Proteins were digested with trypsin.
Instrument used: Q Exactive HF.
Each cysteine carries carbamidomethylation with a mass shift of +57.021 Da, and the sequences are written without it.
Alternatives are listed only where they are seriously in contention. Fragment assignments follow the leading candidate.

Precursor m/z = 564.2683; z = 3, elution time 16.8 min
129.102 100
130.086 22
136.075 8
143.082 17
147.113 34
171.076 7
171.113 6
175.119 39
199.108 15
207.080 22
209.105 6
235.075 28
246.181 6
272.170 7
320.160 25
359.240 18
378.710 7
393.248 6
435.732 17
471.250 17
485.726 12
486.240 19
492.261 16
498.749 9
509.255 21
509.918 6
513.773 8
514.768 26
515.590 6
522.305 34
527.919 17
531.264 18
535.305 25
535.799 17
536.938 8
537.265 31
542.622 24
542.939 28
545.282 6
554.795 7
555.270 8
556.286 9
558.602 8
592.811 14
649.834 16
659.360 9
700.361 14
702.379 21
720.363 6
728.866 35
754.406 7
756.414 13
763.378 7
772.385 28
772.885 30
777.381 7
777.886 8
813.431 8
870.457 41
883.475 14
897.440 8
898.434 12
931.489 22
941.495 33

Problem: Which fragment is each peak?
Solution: 136.08 -> immonium Y; 171.08 -> b2-CH4SO+; 175.12 -> y1+; 207.08 -> a2+; 235.08 -> b2+; 359.24 -> y3+; 378.71 -> y6++; 435.73 -> y8++; 471.25 -> y9++; 522.31 -> y4+; 535.31 -> y10++; 542.94 -> precursor-CH4SO+++; 592.81 -> y11++; 649.83 -> y12++; 659.36 -> y5+; 700.36 -> y13++; 720.36 -> y14-NH3++; 728.87 -> y14++; 756.41 -> y6+; 763.38 -> y15-H2O++; 772.39 -> y15++; 772.89 -> y15++ isotope; 813.43 -> y7+; 870.46 -> y8+; 941.50 -> y9+

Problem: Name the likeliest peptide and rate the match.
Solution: M[+15.9949]SGTNDKAGGPHYALR
Match confidence: 0.99